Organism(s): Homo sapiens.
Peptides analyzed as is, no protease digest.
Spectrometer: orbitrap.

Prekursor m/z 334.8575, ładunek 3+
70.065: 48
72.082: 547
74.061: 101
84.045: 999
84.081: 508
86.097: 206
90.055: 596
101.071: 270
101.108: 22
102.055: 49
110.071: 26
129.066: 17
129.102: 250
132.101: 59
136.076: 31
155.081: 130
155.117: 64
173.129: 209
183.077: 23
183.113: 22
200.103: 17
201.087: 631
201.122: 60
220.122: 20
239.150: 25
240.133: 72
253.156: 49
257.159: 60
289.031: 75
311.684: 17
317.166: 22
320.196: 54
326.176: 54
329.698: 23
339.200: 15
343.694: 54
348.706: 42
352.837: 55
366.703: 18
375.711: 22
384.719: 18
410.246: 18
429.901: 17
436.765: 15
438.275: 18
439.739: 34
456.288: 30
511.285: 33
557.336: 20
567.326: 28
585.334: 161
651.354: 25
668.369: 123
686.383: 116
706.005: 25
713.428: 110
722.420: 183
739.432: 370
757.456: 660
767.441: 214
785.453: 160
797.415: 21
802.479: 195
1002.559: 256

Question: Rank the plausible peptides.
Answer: KQKAETVQA
Est. probability: 0.99

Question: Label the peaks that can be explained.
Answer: 84.045 = imm E-H2O, 757.456 = a7, 201.087 = y2-NH3, 90.055 = y1, 72.082 = imm V, 84.081 = imm K-NH3, 101.071 = imm Q, 1002.559 = p, 767.441 = b7-H2O, 585.334 = b5, 785.453 = b7, 668.369 = b6-H2O, 686.383 = b6, 74.061 = imm T, 240.133 = b2-NH3, 257.159 = b2, 343.694 = b6++, 102.055 = imm E, 456.288 = b4, 567.326 = b5-H2O, 239.150 = b2-H2O, 101.108 = a1, 557.336 = a5, 384.719 = b7-NH3++, 438.275 = b4-H2O, 200.103 = y2-H2O

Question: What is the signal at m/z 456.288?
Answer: m/z 456.288 represents b4, namely the first 4 residues (KQKA), charge 1+.

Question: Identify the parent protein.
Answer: Laminin subunit beta-2 (LAMB2, P55268), residues 1601 to 1609.

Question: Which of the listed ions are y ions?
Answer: y1.

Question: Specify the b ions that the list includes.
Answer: b2, b4, b5, b6 and b7.